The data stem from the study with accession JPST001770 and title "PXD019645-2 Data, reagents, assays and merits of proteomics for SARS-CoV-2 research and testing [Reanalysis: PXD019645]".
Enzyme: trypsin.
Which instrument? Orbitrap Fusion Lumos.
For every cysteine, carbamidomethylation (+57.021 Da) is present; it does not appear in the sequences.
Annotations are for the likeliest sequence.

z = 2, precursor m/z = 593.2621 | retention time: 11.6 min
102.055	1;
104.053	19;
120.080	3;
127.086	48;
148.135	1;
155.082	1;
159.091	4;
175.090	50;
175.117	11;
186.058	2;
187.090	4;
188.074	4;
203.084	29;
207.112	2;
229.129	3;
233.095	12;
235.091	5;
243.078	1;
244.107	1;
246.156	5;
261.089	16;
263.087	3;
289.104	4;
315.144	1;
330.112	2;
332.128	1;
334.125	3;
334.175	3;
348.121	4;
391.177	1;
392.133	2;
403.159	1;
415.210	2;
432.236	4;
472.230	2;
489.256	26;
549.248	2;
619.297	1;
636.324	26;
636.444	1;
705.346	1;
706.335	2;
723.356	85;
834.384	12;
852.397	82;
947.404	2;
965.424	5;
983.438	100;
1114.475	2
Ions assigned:
mz,ion
102.055,E immonium
104.053,M immonium
120.080,F immonium
159.091,W immonium
175.090,a2+
175.117,y1+
203.084,b2+
229.129,y2-NH3+
233.095,ME-CO internal
235.091,MM-CO internal
243.078,ME-H2O internal
244.107,GW internal
246.156,y2+
261.089,ME internal
263.087,MM internal
315.144,GWA internal
330.112,MES-H2O internal
334.125,b3+
348.121,MES internal
391.177,FGW internal
392.133,MME internal
415.210,y3-NH3+
432.236,y3+
472.230,y4-NH3+
489.256,y4+
619.297,y5-NH3+
636.324,y5+
705.346,y6-H2O+
706.335,y6-NH3+
723.356,y6+
834.384,y7-H2O+
852.397,y7+
965.424,y8-H2O+
983.438,y8+
1114.475,y9+
Call: AMMESFGWAR
Assignment confidence: high, 99%
PTMs: none
Formula: C52H76N14O14S2
Precursor error: -0.9 ppm
Share of listed intensity explained: 88%
Bonds covered: 9 of 9
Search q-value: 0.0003
Observed mass: 1184.510 Da